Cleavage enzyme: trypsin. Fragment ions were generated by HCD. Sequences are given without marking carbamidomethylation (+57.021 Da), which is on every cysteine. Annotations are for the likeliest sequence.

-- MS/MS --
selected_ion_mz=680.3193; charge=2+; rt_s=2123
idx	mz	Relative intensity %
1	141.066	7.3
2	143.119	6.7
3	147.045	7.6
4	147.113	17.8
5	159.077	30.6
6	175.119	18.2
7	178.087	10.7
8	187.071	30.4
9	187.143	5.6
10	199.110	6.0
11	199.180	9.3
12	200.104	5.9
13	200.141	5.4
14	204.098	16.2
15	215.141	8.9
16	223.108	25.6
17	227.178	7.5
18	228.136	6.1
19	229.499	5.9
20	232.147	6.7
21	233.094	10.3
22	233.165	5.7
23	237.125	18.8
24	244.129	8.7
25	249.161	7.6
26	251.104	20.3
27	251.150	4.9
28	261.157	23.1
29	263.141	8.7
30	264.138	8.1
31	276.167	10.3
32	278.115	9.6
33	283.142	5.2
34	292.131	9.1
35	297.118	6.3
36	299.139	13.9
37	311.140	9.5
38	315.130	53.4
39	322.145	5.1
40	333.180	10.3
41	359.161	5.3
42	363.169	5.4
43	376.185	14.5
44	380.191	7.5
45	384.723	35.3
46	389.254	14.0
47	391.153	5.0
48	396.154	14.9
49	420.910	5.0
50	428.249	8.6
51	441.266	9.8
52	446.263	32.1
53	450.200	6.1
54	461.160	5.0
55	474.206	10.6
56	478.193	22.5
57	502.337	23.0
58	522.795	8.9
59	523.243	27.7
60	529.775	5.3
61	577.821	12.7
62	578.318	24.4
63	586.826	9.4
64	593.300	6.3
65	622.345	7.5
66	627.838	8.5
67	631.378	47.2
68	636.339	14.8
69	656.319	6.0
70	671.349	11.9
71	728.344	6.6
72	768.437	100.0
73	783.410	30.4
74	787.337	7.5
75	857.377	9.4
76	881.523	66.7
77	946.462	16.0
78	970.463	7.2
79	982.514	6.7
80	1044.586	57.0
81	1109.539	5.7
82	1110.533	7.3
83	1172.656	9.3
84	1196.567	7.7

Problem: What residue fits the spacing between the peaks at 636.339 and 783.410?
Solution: Delta = 147.071; match: phenylalanine (F) (residue mass 147.068).

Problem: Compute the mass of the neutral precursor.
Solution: Neutral mass: 1358.624 Da; formula: (m/z − 1.00728) × 2.

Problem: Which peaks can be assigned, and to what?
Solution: y1 +K at 147.113, y2 +N at 261.157, y3 +D at 376.185, y5 +IF at 636.339, y6 +F at 783.410, y7 +Y at 946.462, y8 +Y at 1109.539, y9 +S at 1196.567, b2 +YS at 251.104, y2-17 at 244.129, y3-17 at 359.161, b2-18 at 233.094, b3-18 at 396.154, a2 at 223.108, y8+i at 1110.533

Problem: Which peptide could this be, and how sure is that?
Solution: YSYYFIFDNK [very strong]

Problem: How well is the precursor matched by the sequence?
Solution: A theoretical m/z of 680.3164 puts the error at +4.2 ppm.